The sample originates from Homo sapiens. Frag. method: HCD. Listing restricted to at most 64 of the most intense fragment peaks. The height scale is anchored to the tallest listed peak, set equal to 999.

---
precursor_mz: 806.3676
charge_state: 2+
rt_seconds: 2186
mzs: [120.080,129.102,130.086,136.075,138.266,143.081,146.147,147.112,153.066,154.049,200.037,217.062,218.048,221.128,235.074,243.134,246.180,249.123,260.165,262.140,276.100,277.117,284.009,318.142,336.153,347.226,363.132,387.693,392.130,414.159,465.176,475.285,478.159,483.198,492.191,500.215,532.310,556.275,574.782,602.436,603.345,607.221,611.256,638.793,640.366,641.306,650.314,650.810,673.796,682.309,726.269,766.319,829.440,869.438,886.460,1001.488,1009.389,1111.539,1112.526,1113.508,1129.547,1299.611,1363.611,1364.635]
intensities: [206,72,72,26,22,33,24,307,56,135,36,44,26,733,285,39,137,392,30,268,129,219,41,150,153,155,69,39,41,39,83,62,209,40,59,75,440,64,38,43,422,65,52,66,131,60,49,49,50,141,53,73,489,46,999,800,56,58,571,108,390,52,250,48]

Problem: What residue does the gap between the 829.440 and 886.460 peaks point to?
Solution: The separation is 57.020, consistent with glycine (G) at residue mass 57.021.

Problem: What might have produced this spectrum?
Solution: TFSM[+15.9949]QDGPEAGQTVK
Confidence in the match: near certain, 99%
Next best: none

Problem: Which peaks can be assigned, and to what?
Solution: 886.460 -> y9 | 1001.488 -> y10 | 221.128 -> a2 | 1112.526 -> y11-NH3 | 829.440 -> y8 | 532.310 -> y5 | 603.345 -> y6 | 249.123 -> b2 | 1129.547 -> y11 | 147.112 -> y1 | 235.074 -> SM[+15.9949] internal | 1363.611 -> y13 | 478.159 -> SM[+15.9949]QD internal | 120.080 -> imm. F | 347.226 -> y3 | 336.153 -> b3 | 318.142 -> b3-H2O | 682.309 -> y13++ | 246.180 -> y2 | 276.100 -> M[+15.9949]Q internal | 465.176 -> b4-H2O | 130.086 -> y1-NH3 | 129.102 -> y1-H2O | 363.132 -> SM[+15.9949]Q internal | 638.793 -> y12++ | 556.275 -> y11-H2O++ | 475.285 -> y4 | 1111.539 -> y11-H2O | 1009.389 -> b9 | 726.269 -> b6 | 1299.611 -> y13-CH4SO | 673.796 -> y13-NH3++ | 650.810 -> y13-CH4SO++ M+1 | 650.314 -> y13-CH4SO++ | 869.438 -> y9-NH3 | 217.062 -> SM[+15.9949]-H2O internal

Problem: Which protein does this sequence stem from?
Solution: Bis(5'-adenosyl)-triphosphatase (FHIT, P49789), residues 79 to 93.

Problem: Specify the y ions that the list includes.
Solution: y1, y2, y3, y4, y5, y6, y8, y9, y10, y11, y12 and y13.

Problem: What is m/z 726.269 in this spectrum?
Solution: At m/z 726.269: b6, corresponding to the first 6 residues (TFSMQD), charge 1+.